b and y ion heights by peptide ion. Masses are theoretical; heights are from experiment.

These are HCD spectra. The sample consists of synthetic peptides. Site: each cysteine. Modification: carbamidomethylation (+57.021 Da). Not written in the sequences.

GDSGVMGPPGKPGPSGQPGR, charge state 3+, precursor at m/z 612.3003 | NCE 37
m/z 173.056 intensidad 41 "b(2)"
m/z 175.119 intensidad 28 "y(1)"
m/z 260.088 intensidad 42 "b(3)"
m/z 317.109 intensidad 70 "b(4)"
m/z 329.193 intensidad 51 "y(3)"
m/z 416.178 intensidad 53 "b(5)"
m/z 426.720 intensidad 63 "y(9)++"
m/z 490.767 intensidad 28 "y(10)++"
m/z 514.273 intensidad 22 "y(5)"
m/z 567.804 intensidad 111 "y(12)++"
m/z 601.305 intensidad 15 "y(6)"
m/z 616.331 intensidad 456 "y(13)++"
m/z 644.841 intensidad 153 "y(14)++"
m/z 698.358 intensidad 51 "y(7)"
m/z 710.362 intensidad 126 "y(15)++"
m/z 755.379 intensidad 76 "y(8)"
m/z 788.407 intensidad 13 "y(17)++"
m/z 852.432 intensidad 999 "y(9)"
m/z 980.527 intensidad 34 "y(10)"
m/z 1037.549 intensidad 64 "y(11)"
m/z 1134.601 intensidad 201 "y(12)"

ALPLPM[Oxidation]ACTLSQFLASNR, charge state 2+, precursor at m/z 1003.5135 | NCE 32
m/z 175.119 intensidad 42 "y(1)"
m/z 185.128 intensidad 39 "b(2)"
m/z 282.181 intensidad 192 "b(3)"
m/z 289.162 intensidad 14 "y(2)"
m/z 376.194 intensidad 83 "y(3)"
m/z 395.265 intensidad 33 "b(4)"
m/z 447.231 intensidad 112 "y(4)"
m/z 560.315 intensidad 65 "y(5)"
m/z 707.383 intensidad 78 "y(6)"
m/z 806.385 intensidad 999 "y(14)++"
m/z 835.442 intensidad 46 "y(7)"
m/z 862.927 intensidad 37 "y(15)++"
m/z 911.453 intensidad 253 "y(16)++"
m/z 922.474 intensidad 173 "y(8)"
m/z 967.995 intensidad 13 "y(17)++"
m/z 1035.558 intensidad 61 "y(9)"
m/z 1136.606 intensidad 74 "y(10)"
m/z 1296.636 intensidad 111 "y(11)"
m/z 1367.674 intensidad 127 "y(12)"
m/z 1611.762 intensidad 94 "y(14)"

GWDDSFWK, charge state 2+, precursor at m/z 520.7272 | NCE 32
m/z 147.113 intensidad 150 "y(1)"
m/z 244.108 intensidad 622 "b(2)"
m/z 333.192 intensidad 396 "y(2)"
m/z 359.135 intensidad 37 "b(3)"
m/z 480.261 intensidad 72 "y(3)"
m/z 492.217 intensidad 30 "y(7)++"
m/z 561.194 intensidad 6 "b(5)"
m/z 567.293 intensidad 209 "y(4)"
m/z 682.320 intensidad 202 "y(5)"
m/z 797.346 intensidad 999 "y(6)"
m/z 894.342 intensidad 3 "b(7)"

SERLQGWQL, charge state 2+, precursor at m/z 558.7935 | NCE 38
m/z 132.102 intensidad 266 "y(1)"
m/z 217.082 intensidad 80 "b(2)"
m/z 260.160 intensidad 82 "y(2)"
m/z 336.177 intensidad 27 "b(6)++"
m/z 373.183 intensidad 374 "b(3)"
m/z 429.217 intensidad 46 "b(7)++"
m/z 486.267 intensidad 164 "b(4)"
m/z 493.246 intensidad 64 "b(8)++"
m/z 614.326 intensidad 637 "b(5)"
m/z 671.347 intensidad 999 "b(6)"
m/z 857.426 intensidad 536 "b(7)"
m/z 900.505 intensidad 49 "y(7)"
m/z 985.485 intensidad 168 "b(8)"

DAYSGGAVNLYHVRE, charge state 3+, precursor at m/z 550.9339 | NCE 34
m/z 148.060 intensidad 548 "y(1)"
m/z 187.071 intensidad 427 "b(2)"
m/z 270.648 intensidad 58 "y(4)++"
m/z 304.162 intensidad 330 "y(2)"
m/z 350.135 intensidad 163 "b(3)"
m/z 352.180 intensidad 60 "y(5)++"
m/z 403.230 intensidad 283 "y(3)"
m/z 408.722 intensidad 60 "y(6)++"
m/z 437.167 intensidad 90 "b(4)"
m/z 465.743 intensidad 196 "y(7)++"
m/z 515.277 intensidad 270 "y(8)++"
m/z 540.289 intensidad 786 "y(4)"
m/z 550.796 intensidad 374 "y(9)++"
m/z 579.307 intensidad 192 "y(10)++"
m/z 607.817 intensidad 582 "y(11)++"
m/z 651.333 intensidad 683 "y(12)++"
m/z 703.352 intensidad 959 "y(5)"
m/z 732.865 intensidad 122 "y(13)++"
m/z 816.436 intensidad 441 "y(6)"
m/z 930.479 intensidad 999 "y(7)"
m/z 1029.548 intensidad 212 "y(8)"
m/z 1157.606 intensidad 59 "y(10)"
m/z 1214.628 intensidad 63 "y(11)"
m/z 1301.660 intensidad 38 "y(12)"

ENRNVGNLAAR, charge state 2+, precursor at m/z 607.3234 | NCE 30
m/z 175.119 intensidad 200 "y(1)"
m/z 244.093 intensidad 7 "b(2)"
m/z 246.156 intensidad 31 "y(2)"
m/z 317.193 intensidad 48 "y(3)"
m/z 392.688 intensidad 7 "b(7)++"
m/z 400.194 intensidad 59 "b(3)"
m/z 430.277 intensidad 14 "y(4)"
m/z 449.230 intensidad 13 "b(8)++"
m/z 484.749 intensidad 8 "b(9)++"
m/z 485.781 intensidad 31 "y(9)++"
m/z 514.237 intensidad 27 "b(4)"
m/z 542.802 intensidad 999 "y(10)++"
m/z 544.320 intensidad 25 "y(5)"
m/z 601.342 intensidad 185 "y(6)"
m/z 613.305 intensidad 20 "b(5)"
m/z 670.327 intensidad 8 "b(6)"
m/z 700.410 intensidad 68 "y(7)"
m/z 784.370 intensidad 52 "b(7)"
m/z 814.453 intensidad 138 "y(8)"
m/z 897.454 intensidad 48 "b(8)"
m/z 968.491 intensidad 83 "b(9)"
m/z 1039.528 intensidad 125 "b(10)"